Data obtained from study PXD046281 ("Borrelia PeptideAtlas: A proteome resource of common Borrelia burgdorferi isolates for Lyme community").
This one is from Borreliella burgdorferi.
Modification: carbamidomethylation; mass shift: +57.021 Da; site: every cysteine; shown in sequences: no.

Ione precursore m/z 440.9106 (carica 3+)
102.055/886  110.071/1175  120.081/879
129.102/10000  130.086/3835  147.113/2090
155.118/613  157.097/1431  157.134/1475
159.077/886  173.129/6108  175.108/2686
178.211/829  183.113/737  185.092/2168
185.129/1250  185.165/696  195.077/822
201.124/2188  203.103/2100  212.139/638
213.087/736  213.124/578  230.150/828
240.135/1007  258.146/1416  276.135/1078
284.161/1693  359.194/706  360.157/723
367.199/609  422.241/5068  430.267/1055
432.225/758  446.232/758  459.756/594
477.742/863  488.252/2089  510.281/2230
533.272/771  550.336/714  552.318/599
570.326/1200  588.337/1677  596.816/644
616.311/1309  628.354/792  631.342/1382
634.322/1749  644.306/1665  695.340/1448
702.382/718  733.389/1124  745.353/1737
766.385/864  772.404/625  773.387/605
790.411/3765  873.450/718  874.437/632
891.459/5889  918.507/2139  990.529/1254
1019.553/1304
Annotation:
147.113	y1
175.108	y3^2
596.816	y10^2
230.150	b2
422.241	b7^2
129.102	y1-H2O
130.086	y1-NH3
212.139	b2-H2O
213.124	b2-NH3
284.161	b3-NH3
102.055	E immonium
Match: KTALLW[Oxidation]NETTK, 99%
Error: +1.1 ppm | Observed mass: 1319.710 Da | Residues whose order the peaks leave open: A3-N7